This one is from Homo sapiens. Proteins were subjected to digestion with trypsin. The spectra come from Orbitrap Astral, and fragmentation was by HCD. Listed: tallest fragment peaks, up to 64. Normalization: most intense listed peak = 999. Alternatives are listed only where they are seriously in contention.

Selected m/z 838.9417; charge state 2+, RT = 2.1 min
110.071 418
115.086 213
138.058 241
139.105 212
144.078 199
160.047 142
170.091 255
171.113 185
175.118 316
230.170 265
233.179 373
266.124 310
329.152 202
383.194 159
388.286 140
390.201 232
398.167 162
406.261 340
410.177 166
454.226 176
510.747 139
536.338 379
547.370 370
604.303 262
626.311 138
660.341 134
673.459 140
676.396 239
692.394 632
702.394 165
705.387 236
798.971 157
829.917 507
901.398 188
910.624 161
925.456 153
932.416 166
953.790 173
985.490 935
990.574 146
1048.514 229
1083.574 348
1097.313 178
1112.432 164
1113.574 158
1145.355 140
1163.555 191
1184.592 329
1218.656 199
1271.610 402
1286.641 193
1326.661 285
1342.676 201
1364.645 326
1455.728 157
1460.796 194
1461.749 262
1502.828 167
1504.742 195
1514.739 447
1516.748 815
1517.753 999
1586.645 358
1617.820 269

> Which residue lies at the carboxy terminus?
Arginine, R.

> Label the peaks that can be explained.
| m/z | ion |
|---|---|
| 175.12 | y1 +R |
| 660.34 | y6 |
| 985.49 | y9 +PVE |
| 1113.57 | y10 +Q |
| 1184.59 | y11 +A |
| 1271.61 | y12 +S |
| 406.26 | b1 +[TMTpro]-T |
| 692.39 | b4 +SAQ |
| 536.34 | a3 |
| 383.19 | int(PVEG) |
| 454.23 | int(QPVE) |

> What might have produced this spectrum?
1) [TMTpro]-TSAQPVEGAVEER [0.99]

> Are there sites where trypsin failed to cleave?
Count: 0.

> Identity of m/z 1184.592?
m/z 1184.592 = y11; the last 11 residues (AQPVEGAVEER), charge 1+.

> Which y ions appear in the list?
y1, y6, y9, y10, y11 and y12.